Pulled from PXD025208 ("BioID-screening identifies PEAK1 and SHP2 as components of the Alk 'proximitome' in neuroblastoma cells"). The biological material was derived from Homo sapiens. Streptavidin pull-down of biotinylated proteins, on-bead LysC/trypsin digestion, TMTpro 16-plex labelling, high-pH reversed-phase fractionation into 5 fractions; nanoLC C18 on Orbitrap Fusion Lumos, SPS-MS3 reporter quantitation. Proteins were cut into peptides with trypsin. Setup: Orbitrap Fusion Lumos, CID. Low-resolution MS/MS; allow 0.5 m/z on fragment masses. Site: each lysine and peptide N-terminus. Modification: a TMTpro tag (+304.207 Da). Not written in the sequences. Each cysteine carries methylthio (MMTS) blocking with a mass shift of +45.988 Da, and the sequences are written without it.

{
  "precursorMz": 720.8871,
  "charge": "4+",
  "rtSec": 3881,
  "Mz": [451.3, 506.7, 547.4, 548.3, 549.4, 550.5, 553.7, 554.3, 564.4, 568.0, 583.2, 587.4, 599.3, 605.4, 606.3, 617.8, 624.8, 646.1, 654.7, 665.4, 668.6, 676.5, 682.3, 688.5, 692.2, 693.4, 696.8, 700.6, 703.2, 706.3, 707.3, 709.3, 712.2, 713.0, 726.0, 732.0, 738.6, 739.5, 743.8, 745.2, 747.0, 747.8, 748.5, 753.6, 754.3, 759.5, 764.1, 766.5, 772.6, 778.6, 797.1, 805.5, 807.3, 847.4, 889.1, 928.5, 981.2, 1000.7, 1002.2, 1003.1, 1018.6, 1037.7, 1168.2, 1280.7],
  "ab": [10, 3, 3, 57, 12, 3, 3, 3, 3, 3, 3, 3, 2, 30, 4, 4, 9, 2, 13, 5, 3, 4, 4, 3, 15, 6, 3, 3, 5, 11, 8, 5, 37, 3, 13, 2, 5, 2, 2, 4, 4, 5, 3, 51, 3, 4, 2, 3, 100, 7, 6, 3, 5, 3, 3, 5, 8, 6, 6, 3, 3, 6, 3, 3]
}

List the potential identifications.
- TSHVENDYIDNPSLALTTGPK (confidence 99%)

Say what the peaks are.
y1+: 451.3
y2+: 548.3
y2+ iso1: 549.4
y3+: 605.4
y3+ iso1: 606.3
y4+: 706.3
y12++: 759.5
b15++: 981.2
b16++: 1037.7

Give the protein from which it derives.
Protein sprouty homolog 4 (SPRY4, Q9C004), residues 45 to 65.

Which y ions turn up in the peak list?
y1, y2, y3, y4 and y12.